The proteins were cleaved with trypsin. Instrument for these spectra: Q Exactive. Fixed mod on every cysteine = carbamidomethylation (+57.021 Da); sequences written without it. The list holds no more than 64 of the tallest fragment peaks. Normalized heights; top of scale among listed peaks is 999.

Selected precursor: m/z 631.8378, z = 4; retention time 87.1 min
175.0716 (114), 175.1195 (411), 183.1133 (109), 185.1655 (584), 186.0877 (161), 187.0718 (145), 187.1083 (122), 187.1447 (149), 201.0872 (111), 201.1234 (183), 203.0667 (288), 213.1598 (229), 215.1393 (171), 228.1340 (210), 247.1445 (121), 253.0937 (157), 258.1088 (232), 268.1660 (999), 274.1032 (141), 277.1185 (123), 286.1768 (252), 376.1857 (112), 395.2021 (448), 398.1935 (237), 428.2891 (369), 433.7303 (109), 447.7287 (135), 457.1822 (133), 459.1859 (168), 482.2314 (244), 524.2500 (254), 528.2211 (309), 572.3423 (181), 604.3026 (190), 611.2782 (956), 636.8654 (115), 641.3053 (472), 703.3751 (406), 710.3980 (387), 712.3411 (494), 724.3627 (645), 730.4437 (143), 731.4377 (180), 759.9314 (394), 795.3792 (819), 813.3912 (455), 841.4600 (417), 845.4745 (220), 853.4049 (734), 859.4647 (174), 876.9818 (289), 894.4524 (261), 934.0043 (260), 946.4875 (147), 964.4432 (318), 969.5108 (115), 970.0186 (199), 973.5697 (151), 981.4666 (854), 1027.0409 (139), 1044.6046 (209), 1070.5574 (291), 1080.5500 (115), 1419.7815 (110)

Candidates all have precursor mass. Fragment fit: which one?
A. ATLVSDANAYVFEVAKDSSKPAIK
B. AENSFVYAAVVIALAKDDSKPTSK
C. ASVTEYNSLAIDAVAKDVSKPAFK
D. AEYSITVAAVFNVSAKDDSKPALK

The answer is ATLVSDANAYVFEVAKDSSKPAIK, option A.

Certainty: firm
Assignments: [(268.1660, "b3-H2O"), (841.4600, "y15++"), (759.9314, "y14++"), (710.3980, "y13++"), (428.2891, "y4"), (1070.5574, "y20++"), (876.9818, "y16++"), (934.0043, "y17++"), (286.1768, "b3"), (845.4745, "y8"), (1044.6046, "y10"), (970.0186, "y18++ isotope"), (572.3423, "y11++"), (215.1393, "y6+++"), (973.5697, "y9"), (730.4437, "y7"), (274.1032, "internal-SDA"), (1027.0409, "y19++"), (636.8654, "y12++"), (969.5108, "y18++"), (376.1857, "internal-VFE"), (1419.7815, "y13")]